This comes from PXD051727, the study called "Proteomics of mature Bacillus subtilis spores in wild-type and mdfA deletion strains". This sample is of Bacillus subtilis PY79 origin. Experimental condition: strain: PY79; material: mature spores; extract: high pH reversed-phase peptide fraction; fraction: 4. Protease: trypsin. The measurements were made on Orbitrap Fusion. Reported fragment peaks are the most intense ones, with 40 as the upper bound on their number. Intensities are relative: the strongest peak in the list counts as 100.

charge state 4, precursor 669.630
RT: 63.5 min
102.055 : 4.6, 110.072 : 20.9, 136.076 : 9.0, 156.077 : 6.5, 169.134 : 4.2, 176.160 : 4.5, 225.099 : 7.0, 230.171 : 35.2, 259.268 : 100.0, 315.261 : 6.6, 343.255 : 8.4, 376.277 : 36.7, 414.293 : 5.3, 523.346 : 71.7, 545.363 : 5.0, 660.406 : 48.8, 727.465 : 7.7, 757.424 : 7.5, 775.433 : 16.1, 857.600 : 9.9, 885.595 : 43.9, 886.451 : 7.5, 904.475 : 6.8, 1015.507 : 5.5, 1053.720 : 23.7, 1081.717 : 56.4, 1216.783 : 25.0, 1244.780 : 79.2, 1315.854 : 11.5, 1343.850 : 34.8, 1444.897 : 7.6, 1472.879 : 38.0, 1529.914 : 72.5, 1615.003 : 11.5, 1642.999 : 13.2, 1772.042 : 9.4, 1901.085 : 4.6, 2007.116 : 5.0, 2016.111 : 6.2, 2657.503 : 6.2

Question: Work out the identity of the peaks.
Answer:
ion	m/z
y1	376.277
y2	523.346
y3	660.406
y4	775.433
y5	904.475
b1	343.255
b2	414.293
b5	885.595
b7	1081.717
b8	1244.780
b9	1343.850
b11	1529.914
b12	1642.999
b13	1772.042
b14	1901.085
b15	2016.111
y4-H2O	757.424
y6-H2O	1015.507
a1	315.261
a5	857.600
a7	1053.720
a8	1216.783
a9	1315.854
a12	1615.003
imm E	102.055
imm H	110.072
imm Y	136.076
tag ion	230.171

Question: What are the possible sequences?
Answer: [TMT6plex]-LAGGK[TMT6plex]PVYVEGLEEN[Deamidated]HFK[TMT6plex]
Confidence: 0.99

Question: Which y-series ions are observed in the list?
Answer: y1, y2, y3, y4 and y5.

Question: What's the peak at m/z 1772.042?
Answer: The annotation at m/z 1772.042 is b13, which stands for the first 13 residues (LAGGKPVYVEGLE), charge 1+.